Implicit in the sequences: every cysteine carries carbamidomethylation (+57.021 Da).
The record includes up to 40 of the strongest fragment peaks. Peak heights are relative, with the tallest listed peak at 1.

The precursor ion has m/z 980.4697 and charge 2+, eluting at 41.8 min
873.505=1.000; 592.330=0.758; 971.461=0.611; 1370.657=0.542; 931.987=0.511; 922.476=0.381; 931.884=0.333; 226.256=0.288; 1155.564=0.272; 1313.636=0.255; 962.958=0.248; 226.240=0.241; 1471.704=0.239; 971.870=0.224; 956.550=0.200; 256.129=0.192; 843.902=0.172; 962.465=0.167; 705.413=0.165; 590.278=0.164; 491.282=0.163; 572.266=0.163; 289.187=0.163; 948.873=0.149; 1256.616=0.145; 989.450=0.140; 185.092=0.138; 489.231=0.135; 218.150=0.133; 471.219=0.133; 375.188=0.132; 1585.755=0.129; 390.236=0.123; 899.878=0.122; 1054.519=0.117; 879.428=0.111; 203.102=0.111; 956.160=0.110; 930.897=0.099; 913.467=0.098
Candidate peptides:
1) TTATNTGGTTT(ph)PAITTTAAK [0.99]
Formula: C77H135N22O35P
Precursor mass error: +2.6 ppm
Bond coverage: 16 of 19
From protein: Probable NAD(P)H dehydrogenase (quinone) FQR1-like 2 (At4g36750, O23207)
Protein's organism: Arabidopsis thaliana
Order not shown by the fragments: P12-A13, A19-K20
Peak identities: 218.150 y2; 289.187 y3; 390.236 y4; 491.282 y5; 592.330 y6; 705.413 y7; 873.505 y9; 1054.519 y10; 1155.564 y11; 1256.616 y12; 1313.636 y13; 1370.657 y14; 1471.704 y15; 1585.755 y16; 843.902 y17 2+; 879.428 y18 2+; 203.102 b2; 375.188 b4; 489.231 b5; 590.278 b6; 956.550 y10-H3PO4; 185.092 b2-H2O; 256.129 b3-H2O; 471.219 b5-H2O; 572.266 b6-H2O; 989.450 b11-H3PO4; 971.461 parent-H2O 2+

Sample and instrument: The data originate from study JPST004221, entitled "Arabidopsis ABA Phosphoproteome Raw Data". Taxonomy: Arabidopsis thaliana. The proteins had been digested by trypsin. Peptides were fragmented with HCD and the spectra were recorded on Q Exactive.